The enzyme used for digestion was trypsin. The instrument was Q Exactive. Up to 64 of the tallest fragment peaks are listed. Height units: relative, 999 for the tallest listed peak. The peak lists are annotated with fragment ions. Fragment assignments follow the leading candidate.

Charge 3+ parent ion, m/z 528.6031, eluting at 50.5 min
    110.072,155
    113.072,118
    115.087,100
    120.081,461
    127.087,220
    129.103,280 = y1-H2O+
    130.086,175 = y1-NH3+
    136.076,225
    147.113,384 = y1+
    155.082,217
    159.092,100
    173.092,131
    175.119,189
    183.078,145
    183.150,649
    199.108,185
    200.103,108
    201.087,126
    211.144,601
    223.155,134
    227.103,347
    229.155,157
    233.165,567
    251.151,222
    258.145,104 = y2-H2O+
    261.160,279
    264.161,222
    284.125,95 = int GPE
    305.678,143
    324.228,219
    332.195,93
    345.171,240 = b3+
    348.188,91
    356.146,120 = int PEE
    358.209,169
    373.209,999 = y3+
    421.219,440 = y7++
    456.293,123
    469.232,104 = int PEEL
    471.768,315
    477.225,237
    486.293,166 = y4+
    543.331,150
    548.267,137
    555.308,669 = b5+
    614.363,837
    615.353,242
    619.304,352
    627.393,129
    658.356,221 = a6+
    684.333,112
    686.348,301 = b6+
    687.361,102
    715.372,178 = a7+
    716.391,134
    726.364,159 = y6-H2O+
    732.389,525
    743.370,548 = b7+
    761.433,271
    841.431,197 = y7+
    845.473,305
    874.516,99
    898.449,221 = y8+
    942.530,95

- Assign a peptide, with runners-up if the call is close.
  * GMRPIMGPEELPEK, almost certain, 99%
Probable second peptide in the scan: LPLLAAENSK [z=2] - b2+ 211.14, b3+ 324.23, y3+ 348.19, y5+ 548.27, y6+ 619.30, y7+ 732.39, y8+ 845.47, y9+ 942.53